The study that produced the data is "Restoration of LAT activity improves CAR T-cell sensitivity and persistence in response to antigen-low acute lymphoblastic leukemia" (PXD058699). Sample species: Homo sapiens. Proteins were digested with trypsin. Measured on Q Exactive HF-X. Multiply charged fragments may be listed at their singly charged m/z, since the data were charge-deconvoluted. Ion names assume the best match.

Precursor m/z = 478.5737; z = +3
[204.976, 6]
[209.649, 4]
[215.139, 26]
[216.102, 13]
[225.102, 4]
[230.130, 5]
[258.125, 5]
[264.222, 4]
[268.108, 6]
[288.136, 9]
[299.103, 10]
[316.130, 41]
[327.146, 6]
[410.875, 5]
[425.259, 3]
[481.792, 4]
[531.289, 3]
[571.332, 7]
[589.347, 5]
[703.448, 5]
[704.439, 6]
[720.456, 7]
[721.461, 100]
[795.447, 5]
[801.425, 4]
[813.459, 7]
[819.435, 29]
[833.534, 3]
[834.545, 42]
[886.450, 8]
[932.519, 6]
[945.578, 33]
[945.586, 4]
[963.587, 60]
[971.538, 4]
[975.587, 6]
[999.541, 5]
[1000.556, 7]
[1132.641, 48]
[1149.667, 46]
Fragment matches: 264.222 = y2, 819.435 = y6, 932.519 = y7, 531.289 = y8++, 721.461 = y6-H3PO4, 801.425 = y6-H2O, 834.545 = y7-H3PO4, 963.587 = y8-H3PO4, 1149.667 = y9-H3PO4, 230.130 = AW-CO internal, 258.125 = AW internal, 288.136 = WE-CO internal, 316.130 = WE internal
Candidate peptides:
- DAWEIPR(+6)ES(ph)IK(+4) (likely)
- DAWEIPR(+6)ES(ph)LK(+4) (long shot)
These differ only by I and L, which have the same mass.
Neutral mass: 1432.699 Da